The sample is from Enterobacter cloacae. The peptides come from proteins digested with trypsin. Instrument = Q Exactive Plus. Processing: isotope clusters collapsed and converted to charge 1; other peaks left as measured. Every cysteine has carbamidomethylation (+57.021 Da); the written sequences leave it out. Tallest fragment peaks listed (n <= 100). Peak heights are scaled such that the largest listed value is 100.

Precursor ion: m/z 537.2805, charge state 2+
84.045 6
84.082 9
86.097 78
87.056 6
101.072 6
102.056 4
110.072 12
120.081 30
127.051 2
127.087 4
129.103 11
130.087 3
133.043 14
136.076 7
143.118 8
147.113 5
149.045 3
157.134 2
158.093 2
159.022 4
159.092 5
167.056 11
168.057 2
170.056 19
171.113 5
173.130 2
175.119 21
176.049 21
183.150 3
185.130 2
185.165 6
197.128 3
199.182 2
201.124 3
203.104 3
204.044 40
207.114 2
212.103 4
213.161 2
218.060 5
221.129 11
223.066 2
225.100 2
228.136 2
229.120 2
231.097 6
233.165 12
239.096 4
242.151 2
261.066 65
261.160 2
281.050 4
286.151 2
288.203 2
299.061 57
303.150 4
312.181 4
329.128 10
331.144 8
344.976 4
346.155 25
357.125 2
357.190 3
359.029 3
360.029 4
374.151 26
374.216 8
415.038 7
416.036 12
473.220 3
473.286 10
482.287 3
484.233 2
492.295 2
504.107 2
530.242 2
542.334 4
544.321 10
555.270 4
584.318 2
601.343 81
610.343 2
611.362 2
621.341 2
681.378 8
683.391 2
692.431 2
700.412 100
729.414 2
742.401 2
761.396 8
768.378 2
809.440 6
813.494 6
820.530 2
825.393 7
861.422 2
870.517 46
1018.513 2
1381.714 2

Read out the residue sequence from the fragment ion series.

From precursor m/z 537.2805 and charge 2+, the neutral mass comes to 1072.546 Da.

y ladder as read from the C-terminus, with water plus a proton (19.018) as the base:
y1 175.119: +156.101 = R
y3 374.216: +199.097 = a gap consistent with A + Q
y4 473.286: +99.070 = V
y5 544.321: +71.035 = A
y6 601.343: +57.022 = G
y7 700.412: +99.069 = V
y8 813.494: +113.082 = L/I
y9 870.517: +57.023 = G
Gap from the last y ion to MH+: 203.04 = C(+57.02) with the terminal +43.01

b ions read from the N-terminal end; the starting point is a proton (1.007):
b1 204.044: +203.037 = C(+57.02) with the terminal +43.01
b2 261.066: +57.022 = G
b3 374.151: +113.085 = L/I
b4 473.220: +99.069 = V
b5 530.242: +57.022 = G

Partial sequence: (carb)-CGLVGAV[199.097 Da]R. Any L could be I.

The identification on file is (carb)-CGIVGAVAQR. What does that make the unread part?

199.097: AQ, 199.096 by calculation
Peptide mass: 1072.545 Da (calculated).

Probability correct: 90%
Marked peaks:
* 175.12 = y1
* 374.22 = y3
* 473.29 = y4
* 544.32 = y5
* 601.34 = y6
* 700.41 = y7
* 813.49 = y8
* 870.52 = y9
* 204.04 = b1
* 261.07 = b2
* 374.15 = b3
* 473.22 = b4
* 530.24 = b5
* 158.09 = y1-NH3
* 286.15 = y2-NH3
* 357.19 = y3-NH3
* 584.32 = y6-NH3
* 683.39 = y7-NH3
* 176.05 = a1
* 346.16 = a3
* 143.12 = int GI-CO
* 171.11 = int GI
* 185.17 = int IV-CO
* 213.16 = int IV
* 228.14 = int VGA
* 242.15 = int AVA
* 84.05 = Q-NH3 immonium
* 86.10 = L/I immonium
* 101.07 = Q immonium
* 133.04 = C(cam) immonium